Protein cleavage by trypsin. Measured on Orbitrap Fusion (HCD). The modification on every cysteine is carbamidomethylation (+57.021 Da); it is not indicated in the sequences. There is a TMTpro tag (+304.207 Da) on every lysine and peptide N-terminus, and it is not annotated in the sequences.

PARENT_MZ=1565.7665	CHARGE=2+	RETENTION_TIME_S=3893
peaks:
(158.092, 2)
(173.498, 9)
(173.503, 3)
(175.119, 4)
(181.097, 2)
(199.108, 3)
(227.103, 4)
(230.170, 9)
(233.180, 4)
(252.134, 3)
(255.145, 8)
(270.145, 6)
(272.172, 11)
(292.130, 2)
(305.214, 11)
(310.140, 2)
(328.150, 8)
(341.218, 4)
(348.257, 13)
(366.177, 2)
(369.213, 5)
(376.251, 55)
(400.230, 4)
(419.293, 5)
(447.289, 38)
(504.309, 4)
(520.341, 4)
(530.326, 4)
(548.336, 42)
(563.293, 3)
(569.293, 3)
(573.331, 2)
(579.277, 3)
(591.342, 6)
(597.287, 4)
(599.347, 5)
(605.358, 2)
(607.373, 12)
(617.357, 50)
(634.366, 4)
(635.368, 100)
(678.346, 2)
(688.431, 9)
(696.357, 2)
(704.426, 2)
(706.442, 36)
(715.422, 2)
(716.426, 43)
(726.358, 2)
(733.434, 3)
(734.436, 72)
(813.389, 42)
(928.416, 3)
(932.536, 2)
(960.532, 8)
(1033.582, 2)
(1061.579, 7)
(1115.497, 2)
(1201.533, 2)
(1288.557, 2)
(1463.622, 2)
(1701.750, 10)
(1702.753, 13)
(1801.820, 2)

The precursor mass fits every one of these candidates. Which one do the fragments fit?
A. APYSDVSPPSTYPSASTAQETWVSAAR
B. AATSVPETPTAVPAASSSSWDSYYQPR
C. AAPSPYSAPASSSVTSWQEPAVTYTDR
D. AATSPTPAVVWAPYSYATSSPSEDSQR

B
Matched b and y ion counts: 2 for A, 17 for B, 3 for C and 5 for D.

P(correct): 99%
Annotation:
mz,ion
635.368,b4
734.436,b5
376.251,b1
617.357,b4-H2O
716.426,b5-H2O
813.389,y6
548.336,b3
447.289,b2
706.442,a5
348.257,a1
1702.753,y15 iso1
607.373,a4
272.172,y2
305.214,tag ion
1701.750,y15
328.150,internal PET
255.145,y2-NH3
960.532,b7
1061.579,b8
270.145,internal PTA
369.213,internal PTAV
419.293,a2
520.341,a3
597.287,internal PETPTA
400.230,y3
530.326,b3-H2O
175.119,y1
227.103,internal PE
563.293,y4
199.108,internal TP
928.416,y7
252.134,internal PTA-H2O
726.358,y5
310.140,internal PET-H2O
1033.582,a8
292.130,internal YQ
158.092,y1-NH3
932.536,a7
181.097,internal TP-H2O
1288.557,y10
1201.533,y9